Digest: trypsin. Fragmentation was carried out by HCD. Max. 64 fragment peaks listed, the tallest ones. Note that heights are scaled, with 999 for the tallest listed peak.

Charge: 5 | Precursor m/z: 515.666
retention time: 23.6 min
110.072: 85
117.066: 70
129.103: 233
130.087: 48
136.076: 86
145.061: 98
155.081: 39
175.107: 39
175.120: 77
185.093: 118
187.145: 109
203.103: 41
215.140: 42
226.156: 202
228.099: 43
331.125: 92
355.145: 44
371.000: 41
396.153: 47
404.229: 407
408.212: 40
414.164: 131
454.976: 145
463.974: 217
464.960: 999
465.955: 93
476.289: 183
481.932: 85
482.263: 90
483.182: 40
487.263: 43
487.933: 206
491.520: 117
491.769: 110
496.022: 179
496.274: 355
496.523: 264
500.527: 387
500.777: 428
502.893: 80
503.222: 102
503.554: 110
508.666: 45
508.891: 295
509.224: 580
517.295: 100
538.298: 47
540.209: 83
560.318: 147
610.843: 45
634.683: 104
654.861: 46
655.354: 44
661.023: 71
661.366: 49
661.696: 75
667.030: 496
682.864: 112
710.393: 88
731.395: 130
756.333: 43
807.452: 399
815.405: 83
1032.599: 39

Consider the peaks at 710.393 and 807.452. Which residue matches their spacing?
They sit 97.059 apart, and that matches proline (P) (residue mass 97.053).

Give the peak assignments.
175.12 y1 +R, 476.29 y4 +TLS, 710.39 y6 +PH, 807.45 y7 +P, 404.23 y7++, 1032.60 y9 +PK, 560.32 y10++ +S, 610.84 y11++ +T, 682.86 y13++ +GS, 731.40 y14++ +P, 487.93 y14+++, 634.68 y18+++, 667.03 y19+++ +P, 145.06 b2 +GS, 228.10 b3-H2O, 117.07 a2, 331.13 int. TND, 538.30 int. PPKQS, 110.07 H immonium

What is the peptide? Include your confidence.
GSTTNDPPKQSPGSTSPKPPHTLSR, high